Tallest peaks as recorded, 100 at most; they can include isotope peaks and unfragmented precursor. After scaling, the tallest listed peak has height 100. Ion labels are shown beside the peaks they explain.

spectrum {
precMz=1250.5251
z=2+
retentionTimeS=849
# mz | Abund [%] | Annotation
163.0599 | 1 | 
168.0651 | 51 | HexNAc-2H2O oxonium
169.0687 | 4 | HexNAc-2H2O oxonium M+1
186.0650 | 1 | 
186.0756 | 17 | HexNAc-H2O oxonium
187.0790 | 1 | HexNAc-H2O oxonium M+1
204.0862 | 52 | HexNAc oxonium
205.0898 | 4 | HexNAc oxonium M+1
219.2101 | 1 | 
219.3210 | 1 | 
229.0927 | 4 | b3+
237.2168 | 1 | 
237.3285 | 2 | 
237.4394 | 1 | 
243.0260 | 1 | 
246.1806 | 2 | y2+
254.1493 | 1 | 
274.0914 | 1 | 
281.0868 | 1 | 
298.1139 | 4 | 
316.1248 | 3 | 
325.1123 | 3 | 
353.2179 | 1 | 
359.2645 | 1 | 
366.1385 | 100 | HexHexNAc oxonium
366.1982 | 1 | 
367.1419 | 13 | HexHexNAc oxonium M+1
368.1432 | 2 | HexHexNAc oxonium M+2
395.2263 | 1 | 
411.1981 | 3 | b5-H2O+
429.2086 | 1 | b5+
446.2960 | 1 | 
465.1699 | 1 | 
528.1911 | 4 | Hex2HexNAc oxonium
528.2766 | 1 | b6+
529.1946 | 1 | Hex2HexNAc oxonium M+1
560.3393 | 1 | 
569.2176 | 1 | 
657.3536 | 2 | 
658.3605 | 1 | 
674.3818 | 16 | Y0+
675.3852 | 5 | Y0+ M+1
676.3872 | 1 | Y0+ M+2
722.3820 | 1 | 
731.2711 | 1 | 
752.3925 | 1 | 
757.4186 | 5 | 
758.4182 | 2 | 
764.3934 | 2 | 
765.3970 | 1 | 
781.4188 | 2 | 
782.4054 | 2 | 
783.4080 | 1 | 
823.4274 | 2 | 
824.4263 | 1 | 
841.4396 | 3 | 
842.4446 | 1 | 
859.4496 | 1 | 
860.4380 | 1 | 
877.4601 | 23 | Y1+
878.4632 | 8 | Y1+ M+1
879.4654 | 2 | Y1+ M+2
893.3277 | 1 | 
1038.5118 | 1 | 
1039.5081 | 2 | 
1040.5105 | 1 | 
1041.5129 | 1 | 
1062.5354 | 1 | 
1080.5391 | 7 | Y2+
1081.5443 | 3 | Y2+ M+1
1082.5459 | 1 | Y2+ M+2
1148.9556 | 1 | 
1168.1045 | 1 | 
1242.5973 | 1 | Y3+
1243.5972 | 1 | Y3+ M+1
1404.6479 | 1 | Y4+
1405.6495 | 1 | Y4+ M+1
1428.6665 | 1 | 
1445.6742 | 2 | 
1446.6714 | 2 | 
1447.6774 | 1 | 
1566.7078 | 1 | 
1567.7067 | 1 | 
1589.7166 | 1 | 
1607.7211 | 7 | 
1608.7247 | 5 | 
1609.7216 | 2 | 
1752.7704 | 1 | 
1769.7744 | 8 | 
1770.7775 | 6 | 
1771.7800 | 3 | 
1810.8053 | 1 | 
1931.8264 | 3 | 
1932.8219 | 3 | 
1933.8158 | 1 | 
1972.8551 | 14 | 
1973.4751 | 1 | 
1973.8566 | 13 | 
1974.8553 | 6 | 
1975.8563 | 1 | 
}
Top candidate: GGN(HexNAc5Hex5)LSVK
Match confidence: high
Modifications: an N-glycan of composition HexNAc5Hex5 on N3 | Calculated mass: 2499.0369 Da | Error: -0.5 ppm | Bond coverage: 3 of 6 | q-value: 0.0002 | Measured neutral mass: 2499.036 Da | Residues whose order the peaks leave open: G1-N3, L4-S5

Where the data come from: The protease here was trypsin. Fragmentation method: HCD.